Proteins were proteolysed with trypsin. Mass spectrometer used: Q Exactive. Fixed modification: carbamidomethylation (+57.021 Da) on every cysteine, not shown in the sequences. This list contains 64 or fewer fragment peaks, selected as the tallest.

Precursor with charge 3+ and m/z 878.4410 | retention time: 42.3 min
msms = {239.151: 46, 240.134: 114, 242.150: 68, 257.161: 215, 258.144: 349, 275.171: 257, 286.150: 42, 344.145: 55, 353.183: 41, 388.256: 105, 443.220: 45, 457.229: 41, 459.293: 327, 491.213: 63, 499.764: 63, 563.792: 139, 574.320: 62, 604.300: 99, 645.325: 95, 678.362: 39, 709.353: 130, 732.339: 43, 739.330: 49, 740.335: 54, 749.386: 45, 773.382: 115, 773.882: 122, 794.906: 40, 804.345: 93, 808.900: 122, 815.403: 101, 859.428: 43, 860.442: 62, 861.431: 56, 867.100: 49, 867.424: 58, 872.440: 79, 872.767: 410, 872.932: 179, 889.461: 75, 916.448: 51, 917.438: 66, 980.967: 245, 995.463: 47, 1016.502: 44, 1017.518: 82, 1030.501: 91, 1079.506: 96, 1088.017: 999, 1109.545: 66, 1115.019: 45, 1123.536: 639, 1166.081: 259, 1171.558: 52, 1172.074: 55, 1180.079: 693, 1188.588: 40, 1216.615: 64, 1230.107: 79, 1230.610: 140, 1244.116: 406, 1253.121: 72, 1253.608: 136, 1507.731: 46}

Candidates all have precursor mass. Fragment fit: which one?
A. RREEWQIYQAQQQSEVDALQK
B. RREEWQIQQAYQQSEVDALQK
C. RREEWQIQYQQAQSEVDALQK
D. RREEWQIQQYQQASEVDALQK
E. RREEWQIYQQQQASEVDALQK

RREEWQIQYQQAQSEVDALQK, choice C.

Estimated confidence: confident
Matched peaks: [(242.150, "int QI"), (257.161, "y2-H2O"), (258.144, "y2-NH3"), (275.171, "y2"), (286.150, "b4^2"), (344.145, "int EVD"), (388.256, "y3"), (443.220, "b6^2"), (459.293, "y4"), (499.764, "b7^2"), (563.792, "b8^2"), (574.320, "y5"), (645.325, "b9^2"), (709.353, "b10^2"), (773.382, "b11^2"), (773.882, "b11^2+i"), (808.900, "b12^2"), (867.424, "b6-H2O"), (872.440, "p-H2O^3"), (872.767, "p-NH3^3"), (872.932, "b13^2"), (889.461, "y8"), (916.448, "b14^2"), (980.967, "b15^2"), (1017.518, "y9"), (1030.501, "b16^2"), (1079.506, "b17-NH3^2"), (1088.017, "b17^2"), (1109.545, "b8-NH3"), (1115.019, "b18-NH3^2"), (1123.536, "b18^2"), (1171.558, "b19-NH3^2"), (1172.074, "b19-NH3^2+i"), (1180.079, "b19^2"), (1216.615, "y11"), (1230.107, "y20-H2O^2"), (1230.610, "y20-H2O^2+i"), (1244.116, "b20^2"), (1507.731, "y13")]